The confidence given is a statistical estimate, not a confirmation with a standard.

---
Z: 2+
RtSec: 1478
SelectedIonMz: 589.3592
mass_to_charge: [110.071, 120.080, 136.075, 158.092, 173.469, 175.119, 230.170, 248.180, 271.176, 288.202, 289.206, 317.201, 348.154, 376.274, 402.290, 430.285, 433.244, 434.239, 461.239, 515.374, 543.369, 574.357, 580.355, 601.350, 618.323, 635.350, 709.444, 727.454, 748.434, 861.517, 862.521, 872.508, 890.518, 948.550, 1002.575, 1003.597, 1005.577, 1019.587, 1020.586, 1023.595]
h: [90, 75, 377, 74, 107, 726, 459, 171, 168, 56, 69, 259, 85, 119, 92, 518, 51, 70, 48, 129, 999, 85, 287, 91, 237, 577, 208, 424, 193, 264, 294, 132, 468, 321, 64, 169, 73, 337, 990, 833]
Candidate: [+229.1629]-SLIPSYIR
Assignment confidence: secure, 99%
Alternative assignments: none
Chemical formula: C52[13C]4H93N12[15N]O14
Error: -2.6 ppm
Explained intensity: 68%
Cleavages seen: 6 of 7
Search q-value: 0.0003
Source protein: Putative GTP-binding protein (CTHT_0039390, G0S496)
Taxon: Chaetomium thermophilum
Observed mass: 1176.704 Da
Residues the ladder does not order: P4-S5
Peak assignments:
* 543.369 = b_3
* 175.119 = y_1
* 635.350 = y_5
* 430.285 = b_2
* 890.518 = b_6
* 230.170 = whole tag
* 727.454 = b_5
* 136.075 = Y immonium
* 862.521 = a_6
* 580.355 = precursor-H2O^2
* 861.517 = y_7
* 317.201 = b_1
* 618.323 = y_5-NH3
* 709.444 = b_5-H2O
* 748.434 = y_6
* 1003.597 = b_7
* 271.176 = y_2-NH3
* 872.508 = b_6-H2O
* 515.374 = a_3
* 402.290 = a_2
* 348.154 = internal PSY
* 158.092 = y_1-NH3
* 434.239 = y_3-NH3
* 289.206 = a_1
* 288.202 = y_2
* 461.239 = internal IPSY

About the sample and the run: The sample was prepared from Thermochaetoides thermophila. Enzyme used for proteolysis: trypsin. Instrument: Q Exactive Plus (fragmentation by HCD).